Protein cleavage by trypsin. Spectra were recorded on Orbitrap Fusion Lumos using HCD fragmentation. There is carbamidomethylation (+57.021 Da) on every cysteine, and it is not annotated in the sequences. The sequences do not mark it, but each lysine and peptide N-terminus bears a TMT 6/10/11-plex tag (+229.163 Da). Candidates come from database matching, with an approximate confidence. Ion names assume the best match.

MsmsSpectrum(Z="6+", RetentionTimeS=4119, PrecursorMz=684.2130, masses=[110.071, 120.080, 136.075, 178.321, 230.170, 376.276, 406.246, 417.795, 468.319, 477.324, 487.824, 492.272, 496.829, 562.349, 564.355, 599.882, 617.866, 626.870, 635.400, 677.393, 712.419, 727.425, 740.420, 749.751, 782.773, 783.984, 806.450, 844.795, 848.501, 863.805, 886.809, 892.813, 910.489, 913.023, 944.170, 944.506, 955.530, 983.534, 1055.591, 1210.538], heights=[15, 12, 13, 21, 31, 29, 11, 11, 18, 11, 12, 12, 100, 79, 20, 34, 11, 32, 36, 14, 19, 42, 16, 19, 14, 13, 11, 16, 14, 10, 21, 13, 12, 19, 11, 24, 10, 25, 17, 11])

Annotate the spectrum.
m/z 110.071: imm H
m/z 230.170: cleaved tag
m/z 376.276: y1
m/z 417.795: y3 2+
m/z 468.319: y4 2+
m/z 487.824: y5-H2O 2+
m/z 496.829: y5 2+
m/z 562.349: y6 2+
m/z 599.882: b8 2+
m/z 617.866: y7-H2O 2+
m/z 626.870: y7 2+
m/z 635.400: b9 2+
m/z 677.393: y8 2+
m/z 749.751: b18 3+
m/z 782.773: b19 3+
m/z 783.984: b12 2+
m/z 806.450: b20 3+
m/z 844.795: b21 3+
m/z 848.501: b13 2+
m/z 863.805: b22 3+
m/z 892.813: b23 3+
m/z 913.023: b14 2+
m/z 1055.591: b17 2+

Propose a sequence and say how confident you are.
1. VLGGLGKDAPSLEEVEGHVADGSATEMGTTKK | 0.98

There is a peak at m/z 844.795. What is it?
That's b21 3+ at m/z 844.795, in other words the first 21 residues (VLGGLGKDAPSLEEVEGHVAD), charge 3+.

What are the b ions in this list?
b8, b9, b12, b13, b14, b17, b18, b19, b20, b21, b22 and b23.

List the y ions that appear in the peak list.
y1, y3, y4, y5, y6, y7 and y8.

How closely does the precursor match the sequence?
The m/z calculates to 684.2120, so the error is +1.5 ppm.